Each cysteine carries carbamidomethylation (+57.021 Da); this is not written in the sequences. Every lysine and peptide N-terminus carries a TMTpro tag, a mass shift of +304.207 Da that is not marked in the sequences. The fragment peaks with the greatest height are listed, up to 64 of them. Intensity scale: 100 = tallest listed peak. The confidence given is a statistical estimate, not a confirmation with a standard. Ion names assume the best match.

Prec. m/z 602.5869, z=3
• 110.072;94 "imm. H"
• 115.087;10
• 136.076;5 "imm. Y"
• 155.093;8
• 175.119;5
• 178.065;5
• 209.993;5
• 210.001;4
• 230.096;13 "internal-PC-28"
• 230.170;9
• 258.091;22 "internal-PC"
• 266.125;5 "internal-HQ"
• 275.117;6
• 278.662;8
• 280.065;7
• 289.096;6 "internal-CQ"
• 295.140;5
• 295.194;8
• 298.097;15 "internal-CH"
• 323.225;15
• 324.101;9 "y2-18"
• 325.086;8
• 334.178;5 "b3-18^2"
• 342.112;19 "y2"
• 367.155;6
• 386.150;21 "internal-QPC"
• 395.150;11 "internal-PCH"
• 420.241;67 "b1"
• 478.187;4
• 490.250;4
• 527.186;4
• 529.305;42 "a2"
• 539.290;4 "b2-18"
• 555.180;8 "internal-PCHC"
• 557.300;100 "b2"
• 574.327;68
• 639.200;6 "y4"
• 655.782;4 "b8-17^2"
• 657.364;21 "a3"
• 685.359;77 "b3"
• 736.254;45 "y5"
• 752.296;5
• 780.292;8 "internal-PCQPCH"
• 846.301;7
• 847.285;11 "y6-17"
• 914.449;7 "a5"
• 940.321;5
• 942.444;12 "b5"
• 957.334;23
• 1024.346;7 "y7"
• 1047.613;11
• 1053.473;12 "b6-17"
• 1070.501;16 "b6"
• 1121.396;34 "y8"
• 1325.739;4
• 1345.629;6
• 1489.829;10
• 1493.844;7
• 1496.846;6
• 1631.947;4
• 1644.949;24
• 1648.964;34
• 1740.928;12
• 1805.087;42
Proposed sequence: DHQPCQPCHCY
P(correct): 0.99
Explained intensity: 65%; Bonds covered: 8 of 10; Species: Python bivittatus; Precursor neutral mass: 1804.739 Da; Cleavage: one end was not made by the enzyme; Order not shown by the fragments: C8-H9, C10-Y11

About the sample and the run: Taxonomy: Python bivittatus. Experimental condition: material: heart ventricle tissue; mixed: pooled feeding timepoints (TMT multiplex). Protein digestion was performed with trypsin. Recorded on Q Exactive HF-X. Note that fragments of known charge are reported as if singly charged.